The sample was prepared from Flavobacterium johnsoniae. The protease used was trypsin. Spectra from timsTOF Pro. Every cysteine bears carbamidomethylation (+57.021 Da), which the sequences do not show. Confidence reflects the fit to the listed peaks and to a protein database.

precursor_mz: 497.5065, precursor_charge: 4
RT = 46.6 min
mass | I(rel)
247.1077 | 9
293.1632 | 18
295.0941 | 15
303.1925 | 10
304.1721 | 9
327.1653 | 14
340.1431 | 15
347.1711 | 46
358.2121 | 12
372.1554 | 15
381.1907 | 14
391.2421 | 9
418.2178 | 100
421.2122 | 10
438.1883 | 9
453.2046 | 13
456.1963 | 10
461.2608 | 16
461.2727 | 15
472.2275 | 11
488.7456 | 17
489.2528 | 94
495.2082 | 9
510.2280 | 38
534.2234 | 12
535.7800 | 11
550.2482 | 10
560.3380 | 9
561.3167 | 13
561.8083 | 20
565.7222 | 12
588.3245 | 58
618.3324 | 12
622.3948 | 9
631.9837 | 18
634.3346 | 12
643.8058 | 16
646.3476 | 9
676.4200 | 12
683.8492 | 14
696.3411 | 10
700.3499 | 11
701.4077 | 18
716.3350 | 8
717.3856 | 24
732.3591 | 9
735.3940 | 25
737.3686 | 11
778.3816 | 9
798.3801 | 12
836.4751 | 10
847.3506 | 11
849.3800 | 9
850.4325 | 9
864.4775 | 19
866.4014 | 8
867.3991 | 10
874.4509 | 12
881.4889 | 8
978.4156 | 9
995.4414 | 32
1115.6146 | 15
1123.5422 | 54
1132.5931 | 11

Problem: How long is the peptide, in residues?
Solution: 16 amino acid residues.

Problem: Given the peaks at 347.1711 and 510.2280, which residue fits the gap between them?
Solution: Observed 163.0569, residue mass 163.0633, matched to tyrosine (Y).

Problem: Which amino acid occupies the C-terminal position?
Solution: Arginine (R).

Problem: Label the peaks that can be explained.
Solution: [(347.1711, "y3"), (510.2280, "y4"), (737.3686, "y6"), (866.4014, "y7"), (995.4414, "y8"), (1123.5422, "y9"), (643.8058, "y10^2"), (700.3499, "y11^2"), (304.1721, "b2"), (418.2178, "b3"), (489.2528, "b4"), (588.3245, "b5"), (701.4077, "b6"), (864.4775, "b7"), (561.3167, "b9^2"), (247.1077, "y4-17^2"), (849.3800, "y7-17"), (978.4156, "y8-17"), (472.2275, "b4-17"), (461.2608, "a4"), (836.4751, "a7"), (421.2122, "int. YKE"), (550.2482, "int. YKEE")]

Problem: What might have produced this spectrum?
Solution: {"RFNAVIYKEENLYGDR": "99%"}